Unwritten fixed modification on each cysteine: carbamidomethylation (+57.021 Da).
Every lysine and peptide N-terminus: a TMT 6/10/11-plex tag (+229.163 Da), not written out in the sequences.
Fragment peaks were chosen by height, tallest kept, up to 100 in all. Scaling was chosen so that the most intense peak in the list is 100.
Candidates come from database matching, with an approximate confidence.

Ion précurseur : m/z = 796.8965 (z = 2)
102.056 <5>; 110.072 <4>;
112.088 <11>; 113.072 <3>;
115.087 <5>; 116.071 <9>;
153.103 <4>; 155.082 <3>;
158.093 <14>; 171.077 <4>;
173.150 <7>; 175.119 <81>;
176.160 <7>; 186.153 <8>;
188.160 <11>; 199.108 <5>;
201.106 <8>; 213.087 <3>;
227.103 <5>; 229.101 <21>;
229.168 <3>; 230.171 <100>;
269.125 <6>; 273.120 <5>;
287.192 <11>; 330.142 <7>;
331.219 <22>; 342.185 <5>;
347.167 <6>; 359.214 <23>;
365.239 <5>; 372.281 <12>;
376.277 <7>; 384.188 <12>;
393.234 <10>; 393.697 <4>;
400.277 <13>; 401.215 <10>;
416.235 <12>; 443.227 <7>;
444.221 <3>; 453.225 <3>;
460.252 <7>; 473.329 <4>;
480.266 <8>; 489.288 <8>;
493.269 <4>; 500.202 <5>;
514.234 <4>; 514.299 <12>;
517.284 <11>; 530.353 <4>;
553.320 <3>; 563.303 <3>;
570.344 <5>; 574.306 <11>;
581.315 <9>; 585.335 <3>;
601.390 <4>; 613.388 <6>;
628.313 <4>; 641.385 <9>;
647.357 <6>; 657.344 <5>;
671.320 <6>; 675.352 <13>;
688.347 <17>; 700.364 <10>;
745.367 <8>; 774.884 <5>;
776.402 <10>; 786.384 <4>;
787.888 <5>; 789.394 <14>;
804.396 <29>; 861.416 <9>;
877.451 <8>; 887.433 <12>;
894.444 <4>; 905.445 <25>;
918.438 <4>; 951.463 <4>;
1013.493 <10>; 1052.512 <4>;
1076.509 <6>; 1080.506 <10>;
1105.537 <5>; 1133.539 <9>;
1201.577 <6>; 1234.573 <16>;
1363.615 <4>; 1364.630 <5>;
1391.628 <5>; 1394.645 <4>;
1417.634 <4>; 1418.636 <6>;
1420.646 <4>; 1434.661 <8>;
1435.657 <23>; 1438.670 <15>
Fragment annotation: 175.119 = y1, 347.167 = y3, 460.252 = y4, 688.347 = y6, 789.394 = y7, 918.438 = y8, 1076.509 = y10, 1234.573 = y12, 359.214 = b1, 416.235 = b2, 517.284 = b3, 574.306 = b4, 675.352 = b5, 804.396 = b6, 905.445 = b7, 1133.539 = b9, 158.093 = y1-NH3, 273.120 = y2-NH3, 330.142 = y3-NH3, 443.227 = y4-NH3, 671.320 = y6-NH3, 657.344 = b5-H2O, 786.384 = b6-H2O, 887.433 = b7-H2O, 331.219 = a1, 489.288 = a3, 647.357 = a5, 776.402 = a6, 877.451 = a7, 1105.537 = a9, 787.888 = p-H2O(2+), 342.185 = int. PMI, 514.234 = int. PMIGD, 102.056 = immonium E, 112.088 = immonium R-NH3, 230.171 = tag ion
Possible identities:
#1 EGTGTETPMIGDR, 99%
Molecular formula: C62[13C]4H110N17[15N]O25S
Calculated monoisotopic mass: 1591.7715 Da
Error: +4.4 ppm
Cleavages seen: 10 of 12
Protein match: Peptidyl-prolyl cis-trans isomerase FKBP4 (Fkbp4, P30416)
Neutral mass: 1591.778 Da

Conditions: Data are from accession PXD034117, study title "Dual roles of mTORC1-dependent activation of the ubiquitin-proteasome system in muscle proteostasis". Species: Mus musculus. Sample details: material: skeletal muscle. Peptides were generated by digestion with trypsin. These spectra were measured on Q Exactive HF.